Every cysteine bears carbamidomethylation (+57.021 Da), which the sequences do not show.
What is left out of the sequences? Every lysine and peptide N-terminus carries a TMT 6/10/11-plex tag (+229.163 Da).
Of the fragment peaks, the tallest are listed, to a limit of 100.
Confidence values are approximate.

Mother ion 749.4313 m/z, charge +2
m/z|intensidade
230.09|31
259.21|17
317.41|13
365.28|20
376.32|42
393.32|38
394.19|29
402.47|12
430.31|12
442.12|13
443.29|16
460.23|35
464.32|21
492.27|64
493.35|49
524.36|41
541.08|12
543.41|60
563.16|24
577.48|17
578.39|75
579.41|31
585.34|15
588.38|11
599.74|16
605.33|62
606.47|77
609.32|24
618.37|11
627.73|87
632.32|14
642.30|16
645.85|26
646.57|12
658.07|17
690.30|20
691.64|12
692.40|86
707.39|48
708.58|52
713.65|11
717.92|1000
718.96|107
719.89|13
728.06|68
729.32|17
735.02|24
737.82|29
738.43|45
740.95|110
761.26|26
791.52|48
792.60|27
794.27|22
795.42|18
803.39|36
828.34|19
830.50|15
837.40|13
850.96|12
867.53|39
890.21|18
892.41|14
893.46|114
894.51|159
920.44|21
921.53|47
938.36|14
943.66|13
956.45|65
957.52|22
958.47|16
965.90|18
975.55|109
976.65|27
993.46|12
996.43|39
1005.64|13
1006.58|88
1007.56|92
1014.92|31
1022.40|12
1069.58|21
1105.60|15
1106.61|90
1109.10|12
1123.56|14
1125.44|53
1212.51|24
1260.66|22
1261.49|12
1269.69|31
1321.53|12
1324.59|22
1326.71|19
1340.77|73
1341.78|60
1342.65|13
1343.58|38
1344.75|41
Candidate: YVLGEETTK (0.90)
Formula: C62[13C]8H114N12[15N]2O21; Monoisotopic mass: 1496.8492 Da; Explained intensity: 16%; Bonds covered: 6 of 8; Protein match: Putative RNA polymerase II subunit B1 CTD phosphatase RPAP2 (RPAP2, Q8IXW5); Precursor neutral mass: 1496.848 Da; Order taken from the database: G4-E5
Fragment matches: 376.32: y1 +K, 578.39: y3 +TT, 707.39: y4 +E, 893.46: y6 +GE, 1006.58: y7 +L, 393.32: b1 +Y, 492.27: b2 +V, 605.33: b3 +L, 791.52: b5 +GE, 920.44: b6 +E, 460.23: y2-NH3, 690.30: y4-NH3, 464.32: a2, 579.41: y3 iso1, 792.60: b5 iso1

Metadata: The biological source of the sample is Homo sapiens. The sample: fraction: 2. Digest: trypsin. Instrument and fragmentation method: Orbitrap Fusion Lumos, CID. Low-resolution MS/MS; allow 0.5 m/z on fragment masses.